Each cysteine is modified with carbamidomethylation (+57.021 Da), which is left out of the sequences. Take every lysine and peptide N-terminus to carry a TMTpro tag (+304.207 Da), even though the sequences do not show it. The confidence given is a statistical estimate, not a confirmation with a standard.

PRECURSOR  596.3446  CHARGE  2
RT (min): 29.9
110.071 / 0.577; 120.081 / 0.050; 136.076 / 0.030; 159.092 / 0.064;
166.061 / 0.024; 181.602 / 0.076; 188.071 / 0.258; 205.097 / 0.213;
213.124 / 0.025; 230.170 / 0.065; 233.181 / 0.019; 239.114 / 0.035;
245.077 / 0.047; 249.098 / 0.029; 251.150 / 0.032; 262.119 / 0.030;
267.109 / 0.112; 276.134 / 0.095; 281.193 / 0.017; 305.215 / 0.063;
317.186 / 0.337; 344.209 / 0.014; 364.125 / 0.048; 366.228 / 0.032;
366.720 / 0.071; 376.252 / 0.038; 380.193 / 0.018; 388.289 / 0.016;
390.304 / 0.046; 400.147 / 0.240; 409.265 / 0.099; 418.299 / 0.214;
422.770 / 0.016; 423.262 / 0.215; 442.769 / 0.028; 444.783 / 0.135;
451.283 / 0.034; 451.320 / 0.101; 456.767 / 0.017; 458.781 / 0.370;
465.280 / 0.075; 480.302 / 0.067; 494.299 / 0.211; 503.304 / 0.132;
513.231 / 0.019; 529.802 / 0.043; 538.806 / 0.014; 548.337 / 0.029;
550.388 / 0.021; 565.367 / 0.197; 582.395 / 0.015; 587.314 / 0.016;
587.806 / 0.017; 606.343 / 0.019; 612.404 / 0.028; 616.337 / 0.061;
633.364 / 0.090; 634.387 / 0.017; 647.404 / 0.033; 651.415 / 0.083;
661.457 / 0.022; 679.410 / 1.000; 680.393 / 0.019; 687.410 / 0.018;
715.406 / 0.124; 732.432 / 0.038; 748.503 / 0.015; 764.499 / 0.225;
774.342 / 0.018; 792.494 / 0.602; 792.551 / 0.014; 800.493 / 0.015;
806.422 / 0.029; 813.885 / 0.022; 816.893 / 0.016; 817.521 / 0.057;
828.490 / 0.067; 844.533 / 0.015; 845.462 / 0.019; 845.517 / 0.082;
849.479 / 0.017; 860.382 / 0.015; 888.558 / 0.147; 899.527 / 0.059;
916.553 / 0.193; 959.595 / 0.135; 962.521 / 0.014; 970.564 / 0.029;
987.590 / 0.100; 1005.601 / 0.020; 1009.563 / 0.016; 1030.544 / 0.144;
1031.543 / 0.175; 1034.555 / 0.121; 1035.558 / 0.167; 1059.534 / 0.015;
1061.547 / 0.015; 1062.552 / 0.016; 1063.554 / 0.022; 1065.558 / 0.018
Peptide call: RGDVLAAW
Probability correct: 95%
Calculated monoisotopic mass: 1190.6732 Da | Mass error: +1.2 ppm | Intensity explained: 28% | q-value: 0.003 | From protein: Glycerol-3-phosphate dehydrogenase, mitochondrial (Gpd2, Q64521) | Organism: Mus musculus | Residues the ladder does not order: R1-D3
Peak identities:
159.09: immonium W
205.10: y1
276.13: y2
305.22: cleaved tag
366.72: b4²⁺
423.26: b5²⁺
458.78: b6²⁺
494.30: b7²⁺
616.34: b3-NH3
633.36: b3
715.41: b4-NH3
732.43: b4
817.52: a5
828.49: b5-NH3
845.52: b5
888.56: a6
899.53: b6-NH3
916.55: b6
959.60: a7
970.56: b7-NH3
987.59: b7

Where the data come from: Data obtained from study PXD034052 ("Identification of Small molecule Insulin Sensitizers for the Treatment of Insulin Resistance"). Sample organism: Mus musculus. Proteins were digested with trypsin. Mass spectrometer: Orbitrap Eclipse. Fragmentation method: HCD.